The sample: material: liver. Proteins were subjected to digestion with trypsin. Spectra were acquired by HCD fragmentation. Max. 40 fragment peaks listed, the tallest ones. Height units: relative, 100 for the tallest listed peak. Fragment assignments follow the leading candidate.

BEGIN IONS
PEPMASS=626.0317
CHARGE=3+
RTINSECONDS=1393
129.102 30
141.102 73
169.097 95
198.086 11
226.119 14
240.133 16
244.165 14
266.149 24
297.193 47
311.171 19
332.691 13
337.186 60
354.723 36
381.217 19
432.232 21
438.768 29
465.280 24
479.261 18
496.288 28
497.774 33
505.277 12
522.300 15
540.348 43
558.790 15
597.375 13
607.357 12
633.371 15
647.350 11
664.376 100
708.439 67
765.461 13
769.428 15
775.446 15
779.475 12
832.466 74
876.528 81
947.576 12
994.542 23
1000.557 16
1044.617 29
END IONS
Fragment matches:
mz,ion
244.165,y2 +PK
540.348,y5 +PAK
708.439,y7 +PA
354.723,y7++
779.475,y8 +A
876.528,y9 +P
438.768,y9++
1044.617,y11 +PA
496.288,b5
664.376,b7 +PA
332.691,b7++
381.217,b8++ +P
832.466,b9 +A
1000.557,b11 +PA
129.102,y1-H2O
266.149,b2-NH3
337.186,b3-NH3
169.097,b3-NH3++
479.261,b5-NH3
240.133,b5-NH3++
647.350,b7-NH3
297.193,internal-PAK
311.171,internal-PAAA
465.280,internal-PAPAK
505.277,internal-PAPAPA
Putative IDs:
#1 [Carbamidomethyl]-KPAAAPAPAPAPAPAPAKPK (very low)